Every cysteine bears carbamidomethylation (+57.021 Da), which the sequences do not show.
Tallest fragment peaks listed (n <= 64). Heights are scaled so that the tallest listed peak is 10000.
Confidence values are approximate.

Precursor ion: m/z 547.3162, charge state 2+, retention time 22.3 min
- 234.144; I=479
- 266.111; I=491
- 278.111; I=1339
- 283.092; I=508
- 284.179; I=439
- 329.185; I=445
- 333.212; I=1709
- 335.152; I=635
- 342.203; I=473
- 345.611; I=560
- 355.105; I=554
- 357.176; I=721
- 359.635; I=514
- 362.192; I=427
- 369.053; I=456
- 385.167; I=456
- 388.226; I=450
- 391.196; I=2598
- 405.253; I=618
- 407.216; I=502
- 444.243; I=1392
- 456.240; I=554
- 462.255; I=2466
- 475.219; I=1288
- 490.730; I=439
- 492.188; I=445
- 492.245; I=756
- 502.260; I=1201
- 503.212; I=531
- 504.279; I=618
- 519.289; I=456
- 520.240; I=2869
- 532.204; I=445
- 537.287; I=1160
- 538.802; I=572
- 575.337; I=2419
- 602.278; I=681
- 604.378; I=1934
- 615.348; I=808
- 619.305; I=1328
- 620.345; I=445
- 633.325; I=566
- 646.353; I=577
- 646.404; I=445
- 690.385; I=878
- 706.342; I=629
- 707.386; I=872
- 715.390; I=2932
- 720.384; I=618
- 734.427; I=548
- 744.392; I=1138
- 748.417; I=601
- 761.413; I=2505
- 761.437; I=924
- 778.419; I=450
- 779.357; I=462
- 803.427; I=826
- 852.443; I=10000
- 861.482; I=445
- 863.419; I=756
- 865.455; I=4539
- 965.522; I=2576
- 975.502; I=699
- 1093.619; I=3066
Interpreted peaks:
234.144 y2 +SK
333.212 y3 +V
462.255 y4 +E
575.337 y5 +I
852.443 y7 +YN
965.522 y8 +I
405.253 b3 +KIY
519.289 b4 +N
761.413 b6 +IE
444.243 y4-H2O
388.226 b3-NH3
502.260 b4-NH3
615.348 b5-NH3
744.392 b6-NH3
538.802 prec-NH3²⁺
1093.619 prec
342.203 internal-IEV
357.176 internal-NIE
391.196 internal-IYN
456.240 internal-NIEV
504.279 internal-IYNI
520.240 internal-YNIE
Rank 1: KIYNIEVSK
Confidence in the match: high
Elemental formula: C50H84N12O15; Calculated monoisotopic mass: 1092.6179 Da; Bond coverage: 7 of 8; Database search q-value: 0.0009; Observed mass: 1092.618 Da; Order not shown by the fragments: S8-K9

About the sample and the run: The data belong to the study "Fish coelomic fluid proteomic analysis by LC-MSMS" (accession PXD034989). Enzyme used for proteolysis: trypsin. Note that the instrument was timsTOF Pro.